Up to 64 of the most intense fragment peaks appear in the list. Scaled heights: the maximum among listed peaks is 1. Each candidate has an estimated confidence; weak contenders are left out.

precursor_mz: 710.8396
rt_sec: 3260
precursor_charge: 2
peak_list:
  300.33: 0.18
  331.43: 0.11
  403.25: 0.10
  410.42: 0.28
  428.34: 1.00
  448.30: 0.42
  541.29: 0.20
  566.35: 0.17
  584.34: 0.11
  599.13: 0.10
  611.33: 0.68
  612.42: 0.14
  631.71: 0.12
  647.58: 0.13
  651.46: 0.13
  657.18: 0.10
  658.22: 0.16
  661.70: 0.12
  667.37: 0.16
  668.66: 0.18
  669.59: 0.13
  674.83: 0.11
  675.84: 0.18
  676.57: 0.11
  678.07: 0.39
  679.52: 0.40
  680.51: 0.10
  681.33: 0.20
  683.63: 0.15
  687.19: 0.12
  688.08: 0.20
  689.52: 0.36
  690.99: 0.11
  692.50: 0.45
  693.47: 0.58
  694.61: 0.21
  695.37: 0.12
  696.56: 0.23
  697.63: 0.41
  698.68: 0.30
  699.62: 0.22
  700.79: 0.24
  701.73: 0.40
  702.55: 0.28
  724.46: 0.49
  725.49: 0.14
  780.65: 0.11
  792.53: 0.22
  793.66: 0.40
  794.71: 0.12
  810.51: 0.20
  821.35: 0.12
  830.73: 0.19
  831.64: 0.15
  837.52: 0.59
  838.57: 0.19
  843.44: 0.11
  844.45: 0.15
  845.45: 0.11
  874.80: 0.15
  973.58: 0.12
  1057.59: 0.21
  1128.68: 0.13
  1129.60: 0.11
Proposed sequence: EYAGYLLYSE[+57.0215]R
Confidence: 0.70
Measured neutral mass: 1419.665 Da
Annotation: 403.25 b4-H2O; 448.30 y3; 566.35 b5-H2O; 584.34 b5; 611.33 y4; 612.42 y4 iso1; 701.73 p-H2O++; 724.46 y5; 725.49 y5 iso1; 792.53 b7-H2O; 810.51 b7; 837.52 y6; 838.57 y6 iso1; 973.58 b8; 1057.59 y8; 1128.68 y9; 1129.60 y9 iso1

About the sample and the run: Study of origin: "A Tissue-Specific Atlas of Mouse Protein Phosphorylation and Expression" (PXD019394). The sample analysed here came from Mus musculus. Conditions of this sample: run type: fraction series; material: brain; extract: whole proteome, in-gel tryptic digest; fraction: 1. Protein digestion was performed with trypsin. These are CID spectra acquired on LTQ Orbitrap. The fragment scans are low resolution (about ±0.5 m/z).